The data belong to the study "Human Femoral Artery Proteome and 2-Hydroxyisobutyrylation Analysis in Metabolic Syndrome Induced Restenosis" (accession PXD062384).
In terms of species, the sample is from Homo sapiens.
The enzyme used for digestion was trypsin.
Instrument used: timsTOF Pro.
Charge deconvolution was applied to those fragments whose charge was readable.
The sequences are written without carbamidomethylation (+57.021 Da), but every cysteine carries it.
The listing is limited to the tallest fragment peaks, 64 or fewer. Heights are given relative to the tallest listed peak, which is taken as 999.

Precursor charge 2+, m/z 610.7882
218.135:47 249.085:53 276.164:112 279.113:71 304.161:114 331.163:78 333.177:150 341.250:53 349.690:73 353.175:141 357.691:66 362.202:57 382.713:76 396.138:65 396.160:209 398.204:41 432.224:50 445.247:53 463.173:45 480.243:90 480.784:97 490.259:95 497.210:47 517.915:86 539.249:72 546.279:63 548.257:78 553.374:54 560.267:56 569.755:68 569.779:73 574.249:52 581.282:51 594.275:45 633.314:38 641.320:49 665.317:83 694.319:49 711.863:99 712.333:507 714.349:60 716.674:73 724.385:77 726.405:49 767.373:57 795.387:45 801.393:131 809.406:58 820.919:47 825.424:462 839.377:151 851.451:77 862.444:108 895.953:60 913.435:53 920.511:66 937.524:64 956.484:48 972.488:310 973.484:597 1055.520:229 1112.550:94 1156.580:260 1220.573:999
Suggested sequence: TM[+15.9949]FLTMFGEK [99%]
Elemental formula: C55H85N11O16S2 | Theoretical neutral mass: 1219.5617 Da | Precursor mass error: +0.1 ppm | Backbone bonds with an ion: 6 of 9 | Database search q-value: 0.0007 | Measured neutral mass: 1219.562 Da | Cleavage: one end was not made by the enzyme | Order not shown by the fragments: T5-M6, G8-K10
Interpreted peaks:
- 249.09: b2
- 333.18: y3
- 396.16: b3
- 445.25: b4-CH4SO
- 480.24: y4
- 560.27: y9++
- 694.32: y6-H2O
- 712.33: y6
- 825.42: y7
- 972.49: y8
- 1055.52: y9-CH4SO
- 1220.57: p